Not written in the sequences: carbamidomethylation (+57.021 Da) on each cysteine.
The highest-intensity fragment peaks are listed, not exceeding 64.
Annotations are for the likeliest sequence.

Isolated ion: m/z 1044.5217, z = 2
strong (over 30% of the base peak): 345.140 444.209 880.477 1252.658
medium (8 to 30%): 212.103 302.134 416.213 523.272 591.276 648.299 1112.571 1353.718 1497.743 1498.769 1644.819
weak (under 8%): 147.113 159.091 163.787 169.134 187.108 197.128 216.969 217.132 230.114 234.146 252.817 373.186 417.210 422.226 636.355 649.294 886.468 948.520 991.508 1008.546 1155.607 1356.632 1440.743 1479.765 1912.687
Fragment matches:
- 147.113: y1 +K
- 234.146: y2 +S
- 422.226: y4 +ST
- 523.272: y5 +T
- 636.355: y6 +L
- 880.477: y8 +PF
- 1008.546: y9 +Q
- 1155.607: y10 +F
- 1252.658: y11 +P
- 1353.718: y12 +T
- 1440.743: y13 +S
- 1497.743: y14 +G
- 1644.819: y15 +F
- 230.114: b2 +(+43.01)-SV
- 345.140: b3 +D
- 444.209: b4 +V
- 591.276: b5 +F
- 648.299: b6 +G
- 991.508: y9-NH3
- 1479.765: y14-H2O
- 212.103: b2-H2O
- 416.213: a4
- 373.186: int(PFQ)
Match: (+43.01)-SVDVFGSTPFQPFLTSTSK
How sure: 99%
Mods: carbamylation on the N-terminus | Formula: C95H142N22O31 | Neutral mass: 2087.029 Da

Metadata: Taxon: Homo sapiens. Experimental condition: strain: U2OS; treatment: untreated; time: 0 h; extract: His10-SUMO-2 conjugate purification (denaturing). Proteins were cut into peptides with trypsin. The spectra were recorded with HCD fragmentation.